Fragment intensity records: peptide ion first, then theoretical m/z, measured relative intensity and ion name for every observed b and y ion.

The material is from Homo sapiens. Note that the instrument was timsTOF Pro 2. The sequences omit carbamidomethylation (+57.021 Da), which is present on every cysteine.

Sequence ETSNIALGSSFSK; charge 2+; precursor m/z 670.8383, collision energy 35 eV
432.173: 52 [b4]
468.245: 47 [y4]
545.257: 57 [b5]
555.277: 52 [y5]
612.299: 97 [y6]
616.294: 53 [b6]
725.383: 100 [y7]
796.420: 91 [y8]
909.504: 22 [y9]
1023.547: 23 [y10]
1110.579: 34 [y11]

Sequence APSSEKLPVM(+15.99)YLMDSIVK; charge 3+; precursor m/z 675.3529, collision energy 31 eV
256.129: 29 [b3]
446.297: 78 [y4]
455.256: 78 [b9^2]
528.773: 62 [b10^2]
561.324: 100 [y5]
656.338: 61 [y11^2]
692.365: 80 [y6]
712.880: 85 [y12^2]
713.383: 41 [b7]
776.927: 66 [y13^2]
805.449: 36 [y7]
928.481: 61 [y16^2]
939.473: 39 [b17^2]
968.512: 15 [y8]
977.007: 67 [y17^2]
1115.547: 38 [y9]

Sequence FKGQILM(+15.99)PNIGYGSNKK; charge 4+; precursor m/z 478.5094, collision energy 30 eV
433.740: 100 [y8^2]
461.251: 5 [b4]
466.257: 47 [b8^2]
476.283: 80 [y4]
533.304: 67 [y5]
539.288: 5 [y10^2]
574.335: 71 [b5]
687.419: 56 [b6]
696.367: 44 [y6]
753.389: 47 [y7]
834.454: 60 [b7]
866.473: 79 [y8]
980.516: 45 [y9]
1077.569: 62 [y10]